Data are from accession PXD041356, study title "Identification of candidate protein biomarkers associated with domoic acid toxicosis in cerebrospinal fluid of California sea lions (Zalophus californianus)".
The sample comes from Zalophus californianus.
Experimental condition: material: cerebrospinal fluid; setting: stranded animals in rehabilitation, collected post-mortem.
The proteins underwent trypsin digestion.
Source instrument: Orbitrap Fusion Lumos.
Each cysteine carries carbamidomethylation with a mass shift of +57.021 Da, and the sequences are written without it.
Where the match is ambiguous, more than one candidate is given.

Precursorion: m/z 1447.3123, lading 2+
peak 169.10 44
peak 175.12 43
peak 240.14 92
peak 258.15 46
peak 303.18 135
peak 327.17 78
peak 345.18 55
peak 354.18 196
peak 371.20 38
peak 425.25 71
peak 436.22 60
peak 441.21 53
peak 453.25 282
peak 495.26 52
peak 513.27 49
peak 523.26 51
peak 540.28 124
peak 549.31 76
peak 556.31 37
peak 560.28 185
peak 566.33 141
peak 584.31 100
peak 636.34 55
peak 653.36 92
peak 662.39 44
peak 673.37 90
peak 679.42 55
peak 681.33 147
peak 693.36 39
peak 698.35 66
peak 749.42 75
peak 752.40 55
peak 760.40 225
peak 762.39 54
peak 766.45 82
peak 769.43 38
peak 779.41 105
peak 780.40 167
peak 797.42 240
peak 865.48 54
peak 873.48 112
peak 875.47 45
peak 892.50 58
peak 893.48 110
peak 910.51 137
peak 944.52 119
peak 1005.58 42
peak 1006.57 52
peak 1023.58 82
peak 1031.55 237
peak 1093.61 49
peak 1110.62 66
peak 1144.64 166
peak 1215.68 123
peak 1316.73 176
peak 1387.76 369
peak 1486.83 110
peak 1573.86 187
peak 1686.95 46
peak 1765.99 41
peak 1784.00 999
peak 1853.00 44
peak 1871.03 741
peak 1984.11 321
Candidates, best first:
- SGLSPAANVLLSPLSVATALSALSLGAEQR, probability 99%
Modified residues: none
Molecular formula: C126H217N35O42
Precursor mass error: +6.2 ppm
Intensity explained: 83%
Bonds covered: 24 of 29
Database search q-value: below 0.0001
Source protein: Pigment epithelium-derived factor (SERPINF1, A0A6J2FNH8)
Location: 70-99
Order not shown by the fragments: S1-L3, P5-A6, G26-E28
Peak assignments:
175.12: y1
303.18: y2
560.28: y5
673.37: y6
760.40: y7
873.48: y8
944.52: y9
1031.55: y10
1144.64: y11
1215.68: y12
1316.73: y13
1387.76: y14
1486.83: y15
1573.86: y16
1686.95: y17
1784.00: y18
892.50: y18++
1871.03: y19
1984.11: y20
258.15: b3
345.18: b4
513.27: b6
584.31: b7
698.35: b8
797.42: b9
910.51: b10
1023.58: b11
1110.62: b12
1765.99: y18-H2O
240.14: b3-H2O
327.17: b4-H2O
495.26: b6-H2O
681.33: b8-NH3
779.41: b9-H2O
780.40: b9-NH3
893.48: b10-NH3
1005.58: b11-H2O
1006.57: b11-NH3
556.31: a7
769.43: a9
169.10: internal-PA
354.18: internal-PAAN
453.25: internal-PAANV